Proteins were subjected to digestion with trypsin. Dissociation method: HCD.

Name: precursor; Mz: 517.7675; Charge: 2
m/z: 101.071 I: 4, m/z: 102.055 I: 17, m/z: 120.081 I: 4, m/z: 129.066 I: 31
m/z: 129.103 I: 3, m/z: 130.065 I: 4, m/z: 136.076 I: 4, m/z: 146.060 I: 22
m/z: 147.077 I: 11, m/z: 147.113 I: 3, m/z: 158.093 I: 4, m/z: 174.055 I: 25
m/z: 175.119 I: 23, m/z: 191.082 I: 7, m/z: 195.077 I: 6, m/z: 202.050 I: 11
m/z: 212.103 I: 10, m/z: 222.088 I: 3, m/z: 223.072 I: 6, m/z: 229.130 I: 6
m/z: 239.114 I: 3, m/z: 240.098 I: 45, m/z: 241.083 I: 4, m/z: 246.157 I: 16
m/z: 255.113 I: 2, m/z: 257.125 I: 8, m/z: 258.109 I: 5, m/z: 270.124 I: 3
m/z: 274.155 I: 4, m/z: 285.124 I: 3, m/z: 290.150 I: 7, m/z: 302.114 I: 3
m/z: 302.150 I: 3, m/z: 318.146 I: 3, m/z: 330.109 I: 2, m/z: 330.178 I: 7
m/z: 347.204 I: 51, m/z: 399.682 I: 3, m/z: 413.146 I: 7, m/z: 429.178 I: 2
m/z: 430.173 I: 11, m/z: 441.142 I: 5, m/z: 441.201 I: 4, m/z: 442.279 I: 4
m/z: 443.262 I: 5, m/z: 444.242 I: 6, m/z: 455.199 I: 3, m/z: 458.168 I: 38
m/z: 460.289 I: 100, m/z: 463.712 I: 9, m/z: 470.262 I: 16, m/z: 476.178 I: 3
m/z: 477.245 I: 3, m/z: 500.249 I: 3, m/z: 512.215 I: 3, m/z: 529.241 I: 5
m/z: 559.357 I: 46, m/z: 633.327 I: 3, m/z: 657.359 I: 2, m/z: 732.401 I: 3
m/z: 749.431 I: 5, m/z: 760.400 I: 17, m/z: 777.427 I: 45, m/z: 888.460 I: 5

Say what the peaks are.
101.071 imm(Q), 102.055 a1, 158.093 y1-NH3, 175.119 y1, 229.130 y2-NH3, 240.098 b2-H2O, 241.083 b2-NH3, 246.157 y2, 258.109 b2, 290.150 internal W(+31.99)V-CO, 318.146 internal W(+31.99)V, 330.178 y3-NH3, 347.204 y3, 442.279 y4-H2O, 443.262 y4-NH3, 444.242 y7-H2O++, 458.168 b3-H2O, 460.289 y4, 476.178 b3, 559.357 y5, 760.400 y6-NH3, 777.427 y6, 888.460 y7-NH3

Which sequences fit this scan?
1. EQW(+31.99)VLTAR (90%)

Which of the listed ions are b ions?
b2 and b3.

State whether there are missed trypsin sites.
No.

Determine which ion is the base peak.
The peak at m/z 460.289 is the ion y4, which here means the last 4 residues (LTAR), charge 1+.

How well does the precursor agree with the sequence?
The expected m/z is 517.7669, making the error +1.1 ppm.